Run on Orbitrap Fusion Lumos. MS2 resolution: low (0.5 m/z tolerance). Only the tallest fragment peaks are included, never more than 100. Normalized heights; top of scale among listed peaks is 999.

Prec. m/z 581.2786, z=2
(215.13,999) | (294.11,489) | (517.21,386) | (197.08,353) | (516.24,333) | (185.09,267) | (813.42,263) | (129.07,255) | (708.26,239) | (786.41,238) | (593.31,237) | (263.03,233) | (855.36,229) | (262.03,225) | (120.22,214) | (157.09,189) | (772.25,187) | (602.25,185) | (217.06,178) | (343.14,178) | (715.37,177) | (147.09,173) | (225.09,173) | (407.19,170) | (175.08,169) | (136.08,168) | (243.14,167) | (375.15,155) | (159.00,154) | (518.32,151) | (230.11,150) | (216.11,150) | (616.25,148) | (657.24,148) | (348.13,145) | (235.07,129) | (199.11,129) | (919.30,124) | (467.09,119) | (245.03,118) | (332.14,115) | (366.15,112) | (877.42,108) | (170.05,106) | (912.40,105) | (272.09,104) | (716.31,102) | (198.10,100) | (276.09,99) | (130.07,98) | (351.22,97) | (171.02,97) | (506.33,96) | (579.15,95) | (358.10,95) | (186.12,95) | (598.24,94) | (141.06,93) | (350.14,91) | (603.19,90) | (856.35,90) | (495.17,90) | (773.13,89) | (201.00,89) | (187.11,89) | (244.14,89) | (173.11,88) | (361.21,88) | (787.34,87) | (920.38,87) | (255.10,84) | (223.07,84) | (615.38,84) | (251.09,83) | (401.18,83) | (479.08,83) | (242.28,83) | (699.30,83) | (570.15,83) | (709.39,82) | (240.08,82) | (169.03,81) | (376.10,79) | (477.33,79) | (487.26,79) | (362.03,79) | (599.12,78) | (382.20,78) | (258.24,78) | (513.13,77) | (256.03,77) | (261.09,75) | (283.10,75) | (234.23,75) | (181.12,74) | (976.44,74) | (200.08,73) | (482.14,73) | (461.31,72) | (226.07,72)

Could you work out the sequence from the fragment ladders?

Since the precursor at m/z 581.2786 has charge 2+, its neutral mass is 1160.543 Da.

y fragments, read from the C-terminus, starting with one water and one proton (19.018):
y1 147.09: +128.07 = K/Q
y2 294.11: +147.02 = possibly F, or M(+15.99)
y3 407.19: +113.08 = L/I
y4 570.15: +162.96 = Y
y5 657.24: +87.09 = S
y6 772.25: +115.01 = D
y7 919.30: +147.05 = F
Beyond the last y ion, up to the whole peptide (MH+): 242.25 = a gap that may be E + L/I, or K/Q + N (this step gives no order)

What the steps support is {242.25}FDSYL{147.02}(K/Q); they leave the rest open. L is written for L/I.

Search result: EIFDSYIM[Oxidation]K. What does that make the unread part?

EI weighs 242.127, for the gap of 242.25.
M[Oxidation] weighs 147.035, for the gap of 147.02.
The peptide's calculated mass is 1160.542 Da.

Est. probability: 99%
Matched peaks:
| m/z | ion |
|---|---|
| 147.09 | y1 +K |
| 294.11 | y2 +M[Oxidation] |
| 407.19 | y3 +I |
| 570.15 | y4 +Y |
| 657.24 | y5 +S |
| 772.25 | y6 +D |
| 919.30 | y7 +F |
| 517.21 | y8^2+ +I |
| 243.14 | b2 +EI |
| 129.07 | y1-H2O |
| 276.09 | y2-H2O |
| 225.09 | b2-H2O |
| 487.26 | b4-H2O |
| 215.13 | a2 |
| 477.33 | a4 |
| 120.22 | immonium F |
| 136.08 | immonium Y |
| 773.13 | y6 isotope |
| 920.38 | y7 isotope |